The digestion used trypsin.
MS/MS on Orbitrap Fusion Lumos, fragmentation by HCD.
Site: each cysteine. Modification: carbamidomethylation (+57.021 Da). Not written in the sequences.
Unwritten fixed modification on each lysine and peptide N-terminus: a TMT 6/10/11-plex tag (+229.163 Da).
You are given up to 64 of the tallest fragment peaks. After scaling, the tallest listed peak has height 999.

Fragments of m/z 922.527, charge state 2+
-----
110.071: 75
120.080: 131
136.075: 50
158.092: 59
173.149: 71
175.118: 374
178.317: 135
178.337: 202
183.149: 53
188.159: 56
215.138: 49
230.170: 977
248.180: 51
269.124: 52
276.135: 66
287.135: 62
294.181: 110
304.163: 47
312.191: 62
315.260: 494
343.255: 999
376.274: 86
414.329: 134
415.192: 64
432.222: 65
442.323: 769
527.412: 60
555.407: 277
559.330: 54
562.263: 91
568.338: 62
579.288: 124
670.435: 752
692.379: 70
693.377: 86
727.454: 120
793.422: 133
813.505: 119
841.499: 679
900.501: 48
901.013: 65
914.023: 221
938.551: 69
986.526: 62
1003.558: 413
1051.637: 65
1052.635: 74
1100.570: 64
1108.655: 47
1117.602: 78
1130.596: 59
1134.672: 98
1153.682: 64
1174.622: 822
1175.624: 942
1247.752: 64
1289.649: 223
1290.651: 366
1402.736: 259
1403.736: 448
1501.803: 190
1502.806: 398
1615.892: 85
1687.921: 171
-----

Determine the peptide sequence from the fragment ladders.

The uncharged mass of the precursor at m/z 922.527 (2+) is 1843.039 Da.

We read the y series from the C-terminus, starting from water plus a proton (19.018):
y1 175.118: +156.100 = R
y2 304.163: +129.045 = E
y3 432.222: +128.059 = Q
y4 579.288: +147.066 = F
y5 692.379: +113.091 = L/I
y6 793.422: +101.043 = T
y8 1003.558: +210.136 = a mass that would fit L/I + P
y9 1117.602: +114.044 = N
y10 1174.622: +57.020 = G
y11 1289.649: +115.027 = a gap consistent with D
y12 1402.736: +113.087 = L/I
y13 1501.803: +99.067 = V
The last y ion falls 342.24 short of MH+, which corresponds to L/I with the terminal +229.16

b series, reading in from the N-terminus, initial value a proton (1.007):
b1 343.255: +342.248 = L/I with the terminal +229.16
b2 442.323: +99.068 = V
b3 555.407: +113.084 = L/I
b4 670.435: +115.028 = a gap consistent with D
b5 727.454: +57.019 = G
b6 841.499: +114.045 = N
b7 938.551: +97.052 = P
b8 1051.637: +113.086 = L/I

Together the steps give LVL[115.028]GNPLTLFQER, with each open stretch written as its mass. L is written for L/I.

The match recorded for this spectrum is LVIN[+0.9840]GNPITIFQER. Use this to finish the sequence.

N[+0.9840] accounts for the 115.028 gap (calc. 115.027).
Total: 1843.041 Da calculated, 1843.039 Da from the precursor.

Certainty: 0.99
Annotation:
m/z 343.255: b1+
m/z 230.170: cleaved tag
m/z 1175.624: y10+ iso1
m/z 1174.622: y10+
m/z 442.323: b2+
m/z 670.435: b4+
m/z 841.499: b6+
m/z 315.260: a1+
m/z 1003.558: y8+
m/z 175.118: y1+
m/z 555.407: b3+
m/z 1402.736: y12+
m/z 1289.649: y11+
m/z 914.023: precursor-NH3++
m/z 1501.803: y13+
m/z 414.329: a2+
m/z 793.422: y6+
m/z 120.080: imm(F)
m/z 579.288: y4+
m/z 727.454: b5+
m/z 813.505: a6+
m/z 294.181: int. PIT-H2O
m/z 1134.672: b9-H2O+
m/z 562.263: y4-NH3+
m/z 1117.602: y9+
m/z 1052.635: b8+ iso1
m/z 692.379: y5+
m/z 938.551: b7+
m/z 276.135: int. FQ
m/z 1051.637: b8+
m/z 432.222: y3+
m/z 415.192: y3-NH3+
m/z 1100.570: y9-NH3+
m/z 1247.752: b10-H2O+
m/z 287.135: y2-NH3+
m/z 312.191: int. PIT
m/z 986.526: y8-NH3+
m/z 527.412: a3+
m/z 158.092: y1-NH3+
m/z 269.124: int. GNP
m/z 215.138: int. IT
m/z 304.163: y2+